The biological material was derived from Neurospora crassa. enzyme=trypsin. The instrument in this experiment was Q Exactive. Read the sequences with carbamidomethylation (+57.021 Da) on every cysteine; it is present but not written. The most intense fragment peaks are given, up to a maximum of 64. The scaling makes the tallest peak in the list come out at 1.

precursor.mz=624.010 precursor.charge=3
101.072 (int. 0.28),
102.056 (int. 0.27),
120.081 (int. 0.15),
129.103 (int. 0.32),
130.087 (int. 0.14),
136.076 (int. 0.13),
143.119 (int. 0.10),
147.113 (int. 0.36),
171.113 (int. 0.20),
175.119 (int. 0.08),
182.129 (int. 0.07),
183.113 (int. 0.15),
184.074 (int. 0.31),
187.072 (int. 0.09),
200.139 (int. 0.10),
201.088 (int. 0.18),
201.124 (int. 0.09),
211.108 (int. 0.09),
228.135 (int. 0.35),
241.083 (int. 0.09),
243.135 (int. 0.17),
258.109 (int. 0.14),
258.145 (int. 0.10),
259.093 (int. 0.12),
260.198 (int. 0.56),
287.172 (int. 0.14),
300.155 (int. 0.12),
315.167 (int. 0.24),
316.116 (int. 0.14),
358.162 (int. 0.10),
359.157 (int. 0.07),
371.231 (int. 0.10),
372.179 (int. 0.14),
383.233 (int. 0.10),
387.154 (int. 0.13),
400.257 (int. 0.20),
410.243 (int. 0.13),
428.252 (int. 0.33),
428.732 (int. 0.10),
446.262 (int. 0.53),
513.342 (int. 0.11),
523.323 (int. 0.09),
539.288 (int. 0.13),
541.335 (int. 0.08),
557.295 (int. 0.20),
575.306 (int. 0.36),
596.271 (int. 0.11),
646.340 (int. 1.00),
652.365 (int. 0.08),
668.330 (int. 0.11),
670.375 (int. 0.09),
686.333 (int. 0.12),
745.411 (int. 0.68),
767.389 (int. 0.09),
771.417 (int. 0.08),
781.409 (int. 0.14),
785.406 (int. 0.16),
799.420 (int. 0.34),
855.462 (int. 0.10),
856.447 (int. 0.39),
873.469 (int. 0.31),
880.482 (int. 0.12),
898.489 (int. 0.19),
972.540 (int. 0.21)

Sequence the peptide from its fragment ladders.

The precursor, m/z 624.010 with charge state 3+, has neutral mass 1869.008 Da.

y ladder as read from the C-terminus, with water plus a proton (19.018) as the base:
y1 147.113: +128.095 = K
y2 260.198: +113.085 = L/I
y? 446.262: +186.064 = a gap, perhaps W, or A + D, or E + G
y? 575.306: +129.044 = E
y? 646.340: +71.034 = A
y? 745.411: +99.071 = V
y? 873.469: +128.058 = Q
y? 972.540: +99.071 = V
From the final y ion to the full peptide (MH+): 897.48 = an open gap

From the N-terminus, the b series, with one proton (1.007) as its origin:
b2 171.113: +170.106 = a gap, perhaps A + V, or G + L/I
b3 258.145: +87.032 = S
b4 315.167: +57.022 = G
b5 428.252: +113.085 = L/I
b6 541.335: +113.083 = L/I
b7 670.375: +129.040 = E
b8 799.420: +129.045 = E
b9 898.489: +99.069 = V

That gives [170.106]SGLLEEVVQVAE[186.064]LK; these steps do not settle the rest. Read L as L or I.

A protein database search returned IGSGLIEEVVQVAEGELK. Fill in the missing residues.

IG accounts for the 170.106 gap (calc. 170.106).
GE accounts for the 186.064 gap (calc. 186.064).
Whole peptide: calculated 1869.010 Da, measured 1869.008.

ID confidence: almost certain
Matched peaks: y6 = 646.34, y7 = 745.41, y2 = 260.20, y4 = 446.26, y8-17 = 856.45, y5 = 575.31, y1 = 147.11, int(VQ) = 228.14, b8 = 799.42, b5 = 428.25, y1-18 = 129.10, y8 = 873.47, imm. Q = 101.07, imm. E = 102.06, b4 = 315.17, y9 = 972.54, y5-18 = 557.30, b2 = 171.11, a5 = 400.26, b9 = 898.49, int(AE) = 201.09, int(IE) = 243.14, int(AEG) = 258.11, int(IEE) = 372.18, y1-17 = 130.09, a4 = 287.17, int(EGE) = 316.12, b8-18 = 781.41, b5-18 = 410.24, int(AEGE) = 387.15, int(EE) = 259.09, int(VAE) = 300.16, b9-18 = 880.48, a6 = 513.34, int(VQ-28) = 200.14, a2 = 143.12, b3 = 258.15, int(EEV) = 358.16, y3-18 = 371.23, y8-18 = 855.46, b6-18 = 523.32, int(EE-18) = 241.08, b7 = 670.38, int(EG) = 187.07, b6 = 541.34, b7-18 = 652.37